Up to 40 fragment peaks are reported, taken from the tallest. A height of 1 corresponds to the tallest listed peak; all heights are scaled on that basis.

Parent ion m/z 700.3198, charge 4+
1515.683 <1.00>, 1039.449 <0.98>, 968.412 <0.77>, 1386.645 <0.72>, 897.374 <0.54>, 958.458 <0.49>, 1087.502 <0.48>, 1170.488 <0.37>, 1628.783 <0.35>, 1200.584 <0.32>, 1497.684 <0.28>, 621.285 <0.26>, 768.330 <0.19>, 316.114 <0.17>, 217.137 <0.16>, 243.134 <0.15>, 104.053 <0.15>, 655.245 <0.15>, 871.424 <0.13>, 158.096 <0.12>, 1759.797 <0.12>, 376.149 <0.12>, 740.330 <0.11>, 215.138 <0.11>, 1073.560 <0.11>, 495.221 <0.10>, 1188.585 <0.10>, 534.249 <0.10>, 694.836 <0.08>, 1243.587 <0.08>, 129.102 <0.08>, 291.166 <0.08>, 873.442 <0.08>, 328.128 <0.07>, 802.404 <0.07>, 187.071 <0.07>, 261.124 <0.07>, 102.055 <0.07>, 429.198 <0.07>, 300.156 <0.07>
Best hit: DLHEC[Carbamidomethyl]LEAAMIEGEIESLHSENSGK (prob. 99%)
Molecular formula: C115H184N32O45S2
Calculated mass: 2797.2535 Da
Mass error: -1.2 ppm
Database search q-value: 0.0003
Residues whose order the peaks leave open: D1-E4, G13-E14, L18-H19, E21-N22, S23-K25
Explained peaks:
mz,ion
102.055,Imm-E
104.053,Imm-M
129.102,y1-H2O
187.071,EG internal
215.138,LE-CO internal
243.134,LE internal
291.166,y3
300.156,IEG internal
316.114,EGE internal
328.128,b5(2+)
429.198,IEGE internal
495.221,b4
534.249,y5
621.285,y6
655.245,b5
740.330,y7-H2O
768.330,b6
871.424,y8
897.374,b7
958.458,y9
968.412,b8
1039.449,b9
1087.502,y10
1170.488,b10
1200.584,y11
1386.645,y13
1497.684,y14-H2O
1515.683,y14
1628.783,y15
1759.797,y16

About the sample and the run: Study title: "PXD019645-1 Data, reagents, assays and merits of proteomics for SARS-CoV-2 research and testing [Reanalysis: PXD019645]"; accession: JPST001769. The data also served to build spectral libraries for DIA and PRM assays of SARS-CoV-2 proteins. Digestion enzyme: trypsin. The experiment used Orbitrap Fusion Lumos as its mass spectrometer.